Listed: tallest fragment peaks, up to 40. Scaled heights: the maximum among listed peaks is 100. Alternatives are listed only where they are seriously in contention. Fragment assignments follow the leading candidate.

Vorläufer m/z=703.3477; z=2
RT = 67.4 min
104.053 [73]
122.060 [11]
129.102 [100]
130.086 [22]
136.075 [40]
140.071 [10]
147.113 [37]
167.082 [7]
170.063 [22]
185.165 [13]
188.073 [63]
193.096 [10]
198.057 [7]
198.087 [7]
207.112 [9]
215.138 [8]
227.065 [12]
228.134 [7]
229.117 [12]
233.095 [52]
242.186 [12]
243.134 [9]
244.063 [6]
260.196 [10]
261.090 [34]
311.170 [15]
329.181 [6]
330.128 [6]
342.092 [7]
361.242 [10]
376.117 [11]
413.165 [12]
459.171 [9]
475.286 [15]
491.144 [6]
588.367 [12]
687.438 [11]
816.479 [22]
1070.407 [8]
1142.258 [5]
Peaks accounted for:
* 147.113 = y1
* 260.196 = y2
* 361.242 = y3
* 475.286 = y4
* 588.367 = y5
* 687.438 = y6
* 816.479 = y7
* 261.090 = b2
* 376.117 = b3
* 491.144 = b4
* 129.102 = y1-18
* 130.086 = y1-17
* 242.186 = y2-18
* 233.095 = a2
* 215.138 = int TI
* 228.134 = int LN
* 229.117 = int VE
* 311.170 = int LNT-18
* 329.181 = int LNT
* 330.128 = int DDV
* 459.171 = int EDDV
* 104.053 = imm(M)
Peptide matches:
- MEDDVEVLNTIK (confidence 99%)
Mods: none | Chemical formula: C59H100N14O23S | Matched intensity: 66% | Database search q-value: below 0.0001 | Protein's organism: Priestia megaterium | Residues the ladder does not order: M1-E2

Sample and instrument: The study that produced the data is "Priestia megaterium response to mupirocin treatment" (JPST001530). The sample analysed here came from Priestia megaterium NBRC 15308 = ATCC 14581. Sample details: strain: NBRC 15308 (ATCC 14581). Cleavage enzyme: trypsin. Analysis was carried out on Q Exactive.